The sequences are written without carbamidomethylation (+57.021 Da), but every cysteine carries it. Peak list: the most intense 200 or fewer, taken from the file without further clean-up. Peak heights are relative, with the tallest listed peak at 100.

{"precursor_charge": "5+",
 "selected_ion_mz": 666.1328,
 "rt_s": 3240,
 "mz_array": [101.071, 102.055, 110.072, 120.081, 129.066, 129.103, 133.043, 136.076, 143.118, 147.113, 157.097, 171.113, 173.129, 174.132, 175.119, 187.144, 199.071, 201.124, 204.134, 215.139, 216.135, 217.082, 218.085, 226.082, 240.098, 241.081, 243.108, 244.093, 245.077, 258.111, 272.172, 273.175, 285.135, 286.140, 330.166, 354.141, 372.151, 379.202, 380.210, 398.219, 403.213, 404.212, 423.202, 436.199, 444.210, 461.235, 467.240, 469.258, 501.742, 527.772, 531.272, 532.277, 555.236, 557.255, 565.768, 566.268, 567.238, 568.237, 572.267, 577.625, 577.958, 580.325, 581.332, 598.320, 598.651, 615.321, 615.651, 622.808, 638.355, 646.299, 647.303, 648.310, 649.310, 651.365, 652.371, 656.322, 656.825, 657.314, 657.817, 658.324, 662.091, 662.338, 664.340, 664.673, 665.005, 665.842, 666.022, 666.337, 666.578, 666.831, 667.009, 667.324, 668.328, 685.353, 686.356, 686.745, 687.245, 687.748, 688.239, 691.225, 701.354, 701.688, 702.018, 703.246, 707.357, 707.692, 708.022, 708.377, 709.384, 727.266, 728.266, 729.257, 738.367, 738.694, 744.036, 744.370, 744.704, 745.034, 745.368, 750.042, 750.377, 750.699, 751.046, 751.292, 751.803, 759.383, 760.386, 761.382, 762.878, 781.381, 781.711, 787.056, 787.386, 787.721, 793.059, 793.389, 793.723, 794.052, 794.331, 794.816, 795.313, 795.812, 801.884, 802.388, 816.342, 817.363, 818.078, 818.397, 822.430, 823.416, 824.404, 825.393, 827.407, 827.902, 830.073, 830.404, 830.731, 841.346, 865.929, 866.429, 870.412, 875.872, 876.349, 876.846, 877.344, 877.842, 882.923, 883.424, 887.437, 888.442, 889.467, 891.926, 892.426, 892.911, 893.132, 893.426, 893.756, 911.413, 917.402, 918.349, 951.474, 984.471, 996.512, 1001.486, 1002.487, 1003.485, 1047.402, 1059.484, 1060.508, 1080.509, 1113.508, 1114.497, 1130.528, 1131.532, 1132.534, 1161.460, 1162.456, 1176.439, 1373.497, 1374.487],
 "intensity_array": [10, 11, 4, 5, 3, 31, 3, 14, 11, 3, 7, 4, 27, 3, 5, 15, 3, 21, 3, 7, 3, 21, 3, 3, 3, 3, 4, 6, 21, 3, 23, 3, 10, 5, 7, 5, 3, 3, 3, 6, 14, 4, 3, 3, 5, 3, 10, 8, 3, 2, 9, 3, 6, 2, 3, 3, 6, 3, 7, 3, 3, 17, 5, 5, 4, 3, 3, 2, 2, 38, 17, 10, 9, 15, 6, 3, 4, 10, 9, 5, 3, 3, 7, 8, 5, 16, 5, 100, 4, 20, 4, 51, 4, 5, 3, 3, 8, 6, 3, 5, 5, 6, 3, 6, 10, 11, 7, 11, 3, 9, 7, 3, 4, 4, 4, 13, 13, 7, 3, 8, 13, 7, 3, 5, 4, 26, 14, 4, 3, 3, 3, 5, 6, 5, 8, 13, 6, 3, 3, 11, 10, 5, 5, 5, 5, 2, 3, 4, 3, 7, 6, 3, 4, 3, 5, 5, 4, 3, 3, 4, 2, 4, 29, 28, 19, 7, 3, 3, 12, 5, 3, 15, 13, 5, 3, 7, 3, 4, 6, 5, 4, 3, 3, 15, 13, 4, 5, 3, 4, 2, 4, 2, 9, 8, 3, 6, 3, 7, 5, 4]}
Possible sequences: {"RFYLAGNQEQEFLKYQQEQGGHQSQKGK": 0.99}
Modified residues: none
Formula: C146H220N44O46
Monoisotopic mass: 3325.6228 Da
Error: +1.4 ppm
Bonds covered: 16 of 27
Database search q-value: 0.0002
Neutral mass: 3325.628 Da
Fragment assignments:
- y1-18, 129.103
- b4, 580.325
- b5, 651.365
- imm. Y, 136.076
- y20^3+ iso1, 793.389
- y19^3+ iso1, 750.377
- y18^3+ iso1, 707.692
- imm. E, 102.055
- b6, 708.377
- imm. Q, 101.071
- y18^3+, 707.357
- b3, 467.240
- y17^3+ iso1, 664.673
- y19^3+, 750.042
- y20^3+, 793.059
- y17^3+, 664.340
- y18^3+ iso2, 708.022
- y20^3+ iso2, 793.723
- b5 iso1, 652.371
- b4 iso1, 581.332
- y17^3+ iso2, 665.005
- y14^2+, 801.884
- imm. F, 120.081
- y14^2+ iso1, 802.388
- imm. H, 110.072
- y12^2+ iso1, 656.825
- y15^2+ iso1, 866.429
- y15^2+, 865.929
- y16^3+ iso1, 615.651
- y20^3+ iso3, 794.052
- b6 iso1, 709.384
- y16^3+, 615.321
- y15^3+ iso1, 577.958
- b7, 822.430
- y2, 204.134
- y1, 147.113
- y15^3+, 577.625
- y12^2+, 656.322
- y10^2+, 527.772

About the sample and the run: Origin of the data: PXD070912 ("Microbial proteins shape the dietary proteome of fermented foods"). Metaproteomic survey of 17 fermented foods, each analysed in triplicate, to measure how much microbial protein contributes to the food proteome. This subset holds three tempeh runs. Sample details: material: tempeh; extract: SDS lysate, S-Trap tryptic peptides. The peptides come from proteins digested with trypsin. Fragmentation was carried out by HCD, with Orbitrap Exploris 480 as the instrument.